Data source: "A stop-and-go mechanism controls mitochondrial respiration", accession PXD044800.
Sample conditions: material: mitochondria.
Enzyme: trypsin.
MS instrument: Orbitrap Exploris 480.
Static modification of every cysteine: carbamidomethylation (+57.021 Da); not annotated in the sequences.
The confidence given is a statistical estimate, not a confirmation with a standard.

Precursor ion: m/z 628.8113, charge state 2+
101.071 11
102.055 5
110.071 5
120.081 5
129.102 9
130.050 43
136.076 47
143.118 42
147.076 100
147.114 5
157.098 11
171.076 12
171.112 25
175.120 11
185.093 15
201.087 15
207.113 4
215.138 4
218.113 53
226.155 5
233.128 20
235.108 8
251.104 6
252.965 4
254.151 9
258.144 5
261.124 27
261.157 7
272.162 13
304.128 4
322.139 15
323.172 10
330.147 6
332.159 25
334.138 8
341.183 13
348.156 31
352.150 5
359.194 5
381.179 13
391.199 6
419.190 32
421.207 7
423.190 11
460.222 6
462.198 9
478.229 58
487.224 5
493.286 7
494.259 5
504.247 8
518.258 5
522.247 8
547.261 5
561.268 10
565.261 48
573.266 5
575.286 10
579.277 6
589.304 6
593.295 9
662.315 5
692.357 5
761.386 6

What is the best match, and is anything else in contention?
GITSYAVSPYAQ - confident, 99%

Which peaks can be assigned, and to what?
101.071 is imm(Q) | 130.050 is y1-17 | 136.076 is imm(Y) | 143.118 is a2 | 147.076 is y1 | 157.098 is SP-28 internal | 171.112 is b2 | 185.093 is SP internal | 201.087 is y2-17 | 207.113 is YA-28 internal | 215.138 is IT internal | 218.113 is y2 | 233.128 is PY-28 internal | 235.108 is YA internal | 251.104 is SY internal | 254.151 is b3-18 | 258.144 is AVS internal | 261.124 is PY internal | 272.162 is b3 | 304.128 is SYA-18 internal | 322.139 is SYA internal | 330.147 is SPY-18 internal | 332.159 is PYA internal | 334.138 is TSY-18 internal | 341.183 is b4-18 | 348.156 is SPY internal | 352.150 is TSY internal | 359.194 is b4 | 381.179 is y3 | 419.190 is SPYA internal | 421.207 is SYAV internal | 423.190 is TSYA internal | 460.222 is y4-18 | 478.229 is y4 | 494.259 is a5 | 504.247 is b5-18 | 522.247 is b5 | 547.261 is y5-18 | 565.261 is y5 | 575.286 is b6-18 | 593.295 is b6 | 692.357 is b7 | 761.386 is b8-18

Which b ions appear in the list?
b2, b3, b4, b5, b6 and b7.

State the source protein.
Cytochrome b-c1 complex subunit 8, mitochondrial (QCR8, P08525), residues 23 to 34.

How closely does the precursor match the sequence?
The calculated value is m/z 628.8115, and the resulting error is -0.3 ppm.